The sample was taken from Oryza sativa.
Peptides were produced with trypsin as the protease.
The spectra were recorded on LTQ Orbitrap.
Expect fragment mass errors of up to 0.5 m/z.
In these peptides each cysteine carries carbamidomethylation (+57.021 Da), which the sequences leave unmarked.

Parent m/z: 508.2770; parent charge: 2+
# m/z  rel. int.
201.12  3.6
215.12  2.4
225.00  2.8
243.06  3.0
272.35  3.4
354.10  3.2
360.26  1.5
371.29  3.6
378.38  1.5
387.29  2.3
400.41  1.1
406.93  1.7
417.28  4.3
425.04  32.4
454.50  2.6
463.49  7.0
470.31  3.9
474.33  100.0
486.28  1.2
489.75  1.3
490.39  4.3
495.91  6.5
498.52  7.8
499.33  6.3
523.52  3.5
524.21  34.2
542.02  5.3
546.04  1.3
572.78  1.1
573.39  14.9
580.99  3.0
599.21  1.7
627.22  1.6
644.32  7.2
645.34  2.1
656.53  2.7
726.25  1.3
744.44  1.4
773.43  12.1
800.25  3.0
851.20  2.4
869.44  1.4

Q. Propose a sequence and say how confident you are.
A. EIEAVGGNVK - high, 99%

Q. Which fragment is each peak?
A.
| m/z | ion |
|---|---|
| 215.12 | a2 |
| 225.00 | b2-H2O |
| 243.06 | b2 |
| 354.10 | b3-H2O |
| 360.26 | y3 |
| 387.29 | y8++ |
| 417.28 | y4 |
| 425.04 | b4-H2O |
| 474.33 | y5 |
| 524.21 | b5-H2O |
| 573.39 | y6 |
| 644.32 | y7 |
| 645.34 | y7 iso1 |
| 656.53 | b7 |
| 773.43 | y8 |

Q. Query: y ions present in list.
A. y3, y4, y5, y6, y7 and y8.

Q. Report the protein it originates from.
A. Mitochondrial processing peptidase (Os01g0191500, A0A8J8Y727), residues 141 to 150.

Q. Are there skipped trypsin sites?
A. There are none.

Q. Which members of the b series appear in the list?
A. b2 and b7.